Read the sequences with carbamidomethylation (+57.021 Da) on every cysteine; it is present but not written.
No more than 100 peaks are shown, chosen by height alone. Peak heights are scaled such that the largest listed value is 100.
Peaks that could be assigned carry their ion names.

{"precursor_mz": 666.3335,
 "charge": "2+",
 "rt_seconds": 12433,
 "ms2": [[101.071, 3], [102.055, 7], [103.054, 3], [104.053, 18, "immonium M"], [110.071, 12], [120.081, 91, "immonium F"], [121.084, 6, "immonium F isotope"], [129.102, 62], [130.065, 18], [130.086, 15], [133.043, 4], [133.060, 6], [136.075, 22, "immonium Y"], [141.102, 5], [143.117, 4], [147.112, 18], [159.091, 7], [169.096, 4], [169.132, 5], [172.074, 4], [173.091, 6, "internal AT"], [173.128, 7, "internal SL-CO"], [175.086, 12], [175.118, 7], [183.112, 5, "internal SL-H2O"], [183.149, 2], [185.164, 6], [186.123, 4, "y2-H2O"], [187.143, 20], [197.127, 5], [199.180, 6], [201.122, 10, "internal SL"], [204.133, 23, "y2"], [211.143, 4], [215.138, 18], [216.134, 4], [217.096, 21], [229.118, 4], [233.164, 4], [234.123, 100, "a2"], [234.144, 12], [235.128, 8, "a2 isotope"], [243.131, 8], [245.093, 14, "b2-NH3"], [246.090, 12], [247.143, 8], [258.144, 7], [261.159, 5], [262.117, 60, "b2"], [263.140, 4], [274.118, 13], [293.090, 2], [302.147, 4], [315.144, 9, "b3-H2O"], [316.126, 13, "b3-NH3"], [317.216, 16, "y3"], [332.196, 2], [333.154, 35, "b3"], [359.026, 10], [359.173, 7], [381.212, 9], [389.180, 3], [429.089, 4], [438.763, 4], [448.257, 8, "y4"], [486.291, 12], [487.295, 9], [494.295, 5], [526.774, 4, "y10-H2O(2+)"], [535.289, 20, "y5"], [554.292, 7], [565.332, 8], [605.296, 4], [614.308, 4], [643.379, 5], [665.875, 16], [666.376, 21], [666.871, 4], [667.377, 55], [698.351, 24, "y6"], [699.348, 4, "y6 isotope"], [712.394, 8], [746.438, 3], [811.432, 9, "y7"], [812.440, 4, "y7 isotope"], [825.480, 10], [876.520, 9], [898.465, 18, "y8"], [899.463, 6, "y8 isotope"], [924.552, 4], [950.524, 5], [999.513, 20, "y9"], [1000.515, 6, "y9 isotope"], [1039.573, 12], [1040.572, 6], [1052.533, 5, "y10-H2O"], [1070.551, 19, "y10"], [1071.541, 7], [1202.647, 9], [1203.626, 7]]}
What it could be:
  NFATSLYSMIKG (confidence 99%)
Calculated mass: 1330.6591 Da; Bonds covered: 9 of 11; From protein: Annexin A5 (ANXA5, P08758); Residues: 291-302; Organism: Homo sapiens; Measured neutral mass: 1330.652 Da; Order taken from the database: N1-F2, K11-G12

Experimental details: Derived from Homo sapiens. Sample details: material: glioblastoma cell line cells. Peptide fragmentation: HCD.